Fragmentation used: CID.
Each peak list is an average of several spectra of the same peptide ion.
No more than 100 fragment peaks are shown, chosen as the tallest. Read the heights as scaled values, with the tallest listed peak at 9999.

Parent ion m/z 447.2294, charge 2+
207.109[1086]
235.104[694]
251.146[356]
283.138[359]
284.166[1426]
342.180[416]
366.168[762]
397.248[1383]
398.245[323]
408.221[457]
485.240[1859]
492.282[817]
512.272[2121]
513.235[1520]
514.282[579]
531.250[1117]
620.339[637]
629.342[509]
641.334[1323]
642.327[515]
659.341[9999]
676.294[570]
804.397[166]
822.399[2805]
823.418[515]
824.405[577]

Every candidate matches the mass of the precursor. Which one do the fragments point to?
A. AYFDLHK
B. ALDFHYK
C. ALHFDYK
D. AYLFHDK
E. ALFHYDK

A; AYFDLHK.

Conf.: 99%
Annotation: 284.166: y2, 397.248: y3, 512.272: y4, 659.341: y5, 822.399: y6, 235.104: b2, 641.334: y5-H2O, 804.397: y6-H2O, 207.109: a2, 251.146: int. LH, 366.168: int. DLH, 513.235: int. FDLH, 398.245: y3 M+1, 642.327: y5-H2O M+1